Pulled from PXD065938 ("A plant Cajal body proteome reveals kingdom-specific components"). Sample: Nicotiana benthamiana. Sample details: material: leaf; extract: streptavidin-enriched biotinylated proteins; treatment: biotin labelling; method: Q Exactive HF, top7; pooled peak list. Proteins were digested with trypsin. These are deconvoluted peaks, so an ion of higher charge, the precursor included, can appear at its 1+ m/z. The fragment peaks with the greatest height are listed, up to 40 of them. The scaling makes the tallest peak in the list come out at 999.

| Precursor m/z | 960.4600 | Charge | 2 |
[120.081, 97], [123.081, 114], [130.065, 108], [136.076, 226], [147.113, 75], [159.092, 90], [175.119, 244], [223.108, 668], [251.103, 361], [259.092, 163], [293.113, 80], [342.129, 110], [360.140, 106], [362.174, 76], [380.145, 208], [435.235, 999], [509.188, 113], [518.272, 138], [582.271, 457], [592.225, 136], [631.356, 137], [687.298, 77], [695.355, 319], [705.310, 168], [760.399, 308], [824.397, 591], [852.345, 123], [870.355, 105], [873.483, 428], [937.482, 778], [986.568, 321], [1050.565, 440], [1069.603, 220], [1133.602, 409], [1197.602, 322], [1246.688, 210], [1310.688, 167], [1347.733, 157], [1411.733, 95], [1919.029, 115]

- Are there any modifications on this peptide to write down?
  Yes. On the peptide: oxidation on M7 and oxidation on M12.

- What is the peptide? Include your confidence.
  SYEETLM(ox)ILELM(ox)PYR (0.99)

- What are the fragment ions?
  136.076 (immonium Y), 175.119 (y1), 223.108 (a2), 251.103 (b2), 259.092 (internal-EE), 293.113 (internal-YE), 342.129 (internal-EET-18), 360.140 (internal-EET), 362.174 (internal-TLM(ox)), 380.145 (b3), 435.235 (y3), 509.188 (b4), 518.272 (y4-64), 582.271 (y4), 592.225 (b5-18), 631.356 (y5-64), 695.355 (y5), 705.310 (b6-18), 760.399 (y6-64), 824.397 (y6), 852.345 (b7-18), 870.355 (b7), 873.483 (y7-64), 937.482 (y7), 986.568 (y8-64), 1050.565 (y8), 1133.602 (y9-64), 1197.602 (y9), 1246.688 (y10-64), 1310.688 (y10), 1347.733 (y11-64), 1411.733 (y11)

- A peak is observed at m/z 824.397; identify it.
  That's y6 at m/z 824.397, in other words the last 6 residues (ELMPYR), charge 1+.

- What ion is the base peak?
  What appears at m/z 435.235 is y3, namely the last 3 residues (PYR), charge 1+.

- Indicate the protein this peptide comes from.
  Large ribosomal subunit protein uL22c (rpl22, Q3C1L5, Nicotiana sylvestris), residues 34 to 48.

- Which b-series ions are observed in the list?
  b2, b3, b4 and b7.